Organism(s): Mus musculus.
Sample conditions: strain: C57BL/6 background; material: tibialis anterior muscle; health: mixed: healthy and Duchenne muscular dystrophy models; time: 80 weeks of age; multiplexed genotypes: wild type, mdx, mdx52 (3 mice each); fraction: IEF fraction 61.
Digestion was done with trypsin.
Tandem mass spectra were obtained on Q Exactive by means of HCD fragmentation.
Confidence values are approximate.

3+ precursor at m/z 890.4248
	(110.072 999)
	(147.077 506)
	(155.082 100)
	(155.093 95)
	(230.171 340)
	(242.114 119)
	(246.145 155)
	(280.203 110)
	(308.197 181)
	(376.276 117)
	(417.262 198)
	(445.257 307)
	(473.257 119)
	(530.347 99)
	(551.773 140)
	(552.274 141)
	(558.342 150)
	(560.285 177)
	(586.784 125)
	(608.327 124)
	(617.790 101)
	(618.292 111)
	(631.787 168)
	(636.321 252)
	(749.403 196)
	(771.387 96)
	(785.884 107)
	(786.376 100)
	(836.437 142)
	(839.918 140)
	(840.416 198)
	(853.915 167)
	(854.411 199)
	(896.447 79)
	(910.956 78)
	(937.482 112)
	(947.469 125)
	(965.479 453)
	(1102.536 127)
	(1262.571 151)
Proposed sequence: [+229.1629]-ENYLSEHC[+57.0215]PPLHIP[+15.9949]GSMSEVQ, 65%; alternatively [+229.1629]-ENYLSEHC[+57.0215]PPLHIPGSM[+15.9949]SEVQ, 35%
Localization is not certain.
Protein match: Troponin I, fast skeletal muscle (Tnni2, P13412)
Taxon: Mus musculus
Peak annotations, assuming the first:
	(110.072 999) (H immonium)
	(147.077 506) (y1)
	(155.082 100) (n/a)
	(155.093 95) (n/a)
	(230.171 340) (whole tag)
	(242.114 119) (n/a)
	(246.145 155) (y2)
	(280.203 110) (n/a)
	(308.197 181) (int(PPL))
	(376.276 117) (n/a)
	(417.262 198) (n/a)
	(445.257 307) (a2)
	(473.257 119) (b2)
	(530.347 99) (n/a)
	(551.773 140) (b7 2+)
	(552.274 141) (b7 2+ isotope)
	(558.342 150) (int(PPLHI))
	(560.285 177) (n/a)
	(586.784 125) (n/a)
	(608.327 124) (a3)
	(617.790 101) (n/a)
	(618.292 111) (n/a)
	(631.787 168) (b8 2+)
	(636.321 252) (b3)
	(749.403 196) (b4)
	(771.387 96) (n/a)
	(785.884 107) (n/a)
	(786.376 100) (n/a)
	(836.437 142) (b5)
	(839.918 140) (n/a)
	(840.416 198) (n/a)
	(853.915 167) (b12 2+)
	(854.411 199) (b12 2+ isotope)
	(896.447 79) (n/a)
	(910.956 78) (n/a)
	(937.482 112) (a6)
	(947.469 125) (b6-H2O)
	(965.479 453) (b6)
	(1102.536 127) (b7)
	(1262.571 151) (b8)